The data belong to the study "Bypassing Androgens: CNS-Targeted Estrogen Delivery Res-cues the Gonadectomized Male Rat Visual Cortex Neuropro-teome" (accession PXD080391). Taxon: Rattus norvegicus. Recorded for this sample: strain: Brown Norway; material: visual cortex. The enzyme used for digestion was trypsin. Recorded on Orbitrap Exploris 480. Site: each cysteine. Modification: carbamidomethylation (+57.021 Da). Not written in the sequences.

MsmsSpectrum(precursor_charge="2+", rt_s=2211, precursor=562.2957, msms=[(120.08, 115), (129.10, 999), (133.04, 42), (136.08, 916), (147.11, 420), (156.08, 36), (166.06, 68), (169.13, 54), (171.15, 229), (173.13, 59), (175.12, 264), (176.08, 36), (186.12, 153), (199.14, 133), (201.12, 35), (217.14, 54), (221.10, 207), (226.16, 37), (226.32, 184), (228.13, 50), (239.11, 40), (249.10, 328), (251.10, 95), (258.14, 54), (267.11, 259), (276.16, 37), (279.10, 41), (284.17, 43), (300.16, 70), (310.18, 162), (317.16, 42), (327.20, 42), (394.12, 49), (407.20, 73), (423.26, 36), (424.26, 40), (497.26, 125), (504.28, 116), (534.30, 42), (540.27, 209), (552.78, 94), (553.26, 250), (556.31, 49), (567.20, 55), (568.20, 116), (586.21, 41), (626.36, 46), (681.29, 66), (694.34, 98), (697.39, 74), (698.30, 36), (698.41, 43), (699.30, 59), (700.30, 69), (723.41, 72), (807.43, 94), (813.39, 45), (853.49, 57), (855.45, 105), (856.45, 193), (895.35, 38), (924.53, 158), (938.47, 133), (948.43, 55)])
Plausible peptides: {"GKMLSSIMEK": "highly likely"}
Modifications: none
Calculated mass: 1122.5777 Da
Error: -0.8 ppm
Explained intensity: 26%
Measured neutral mass: 1122.577 Da
Order not fixed by the main ion series: G1-K2, S5-I7
Annotation:
129.10 y1-H2O
147.11 y1
186.12 b2
258.14 y2-H2O
276.16 y2
317.16 b3
407.20 y3
694.34 y6
807.43 y7
938.47 y8